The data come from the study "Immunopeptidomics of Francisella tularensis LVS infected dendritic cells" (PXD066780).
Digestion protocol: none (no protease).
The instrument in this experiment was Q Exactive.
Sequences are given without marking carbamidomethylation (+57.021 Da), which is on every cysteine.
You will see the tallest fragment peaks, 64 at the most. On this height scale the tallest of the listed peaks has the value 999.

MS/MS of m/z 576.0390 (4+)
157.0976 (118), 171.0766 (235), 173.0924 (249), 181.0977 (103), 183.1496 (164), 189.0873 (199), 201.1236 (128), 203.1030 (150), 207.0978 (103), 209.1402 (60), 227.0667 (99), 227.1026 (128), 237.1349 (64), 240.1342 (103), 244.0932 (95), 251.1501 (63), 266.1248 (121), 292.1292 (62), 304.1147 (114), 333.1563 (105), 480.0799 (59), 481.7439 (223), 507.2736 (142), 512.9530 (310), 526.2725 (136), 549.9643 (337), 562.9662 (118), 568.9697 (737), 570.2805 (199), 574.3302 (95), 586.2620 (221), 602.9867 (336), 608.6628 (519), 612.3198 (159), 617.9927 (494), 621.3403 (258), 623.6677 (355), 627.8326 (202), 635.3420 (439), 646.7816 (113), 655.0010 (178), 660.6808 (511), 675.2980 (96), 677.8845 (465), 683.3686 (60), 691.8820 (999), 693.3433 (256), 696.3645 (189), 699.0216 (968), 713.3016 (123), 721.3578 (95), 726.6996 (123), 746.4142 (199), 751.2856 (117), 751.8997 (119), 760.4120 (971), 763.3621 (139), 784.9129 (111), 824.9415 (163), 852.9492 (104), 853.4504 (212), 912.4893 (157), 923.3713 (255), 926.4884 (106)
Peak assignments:
207.0978: y2 +TS
481.7439: b7++
635.3420: b10++ +PPI
691.8820: b11++ +I
760.4120: b12++ +H
507.2736: b12+++
549.9643: b13+++ +Q
852.9492: b14++ +G
568.9697: b14+++
926.4884: b15++ +F
617.9927: b15+++
660.6808: b16+++ +Q
699.0216: b17+++ +D
189.0873: y2-H2O
304.1147: y3-H2O
240.1342: b2-H2O
570.2805: b9-NH3++
683.3686: b11-NH3++
751.8997: b12-NH3++
244.0932: int QD
251.1501: int IH
266.1248: int HQ
333.1563: int QGF
853.4504: b14++ M+1
Putative peptide: KEDRRYNPPIIHQGFQDTS
Est. probability: 99%
Modifications: none
Share of listed intensity explained: 51%
Bond coverage: 9 of 18
Source protein: C-C motif chemokine 6 (Ccl6, P27784)
Location: 29-47
Observed mass: 2300.127 Da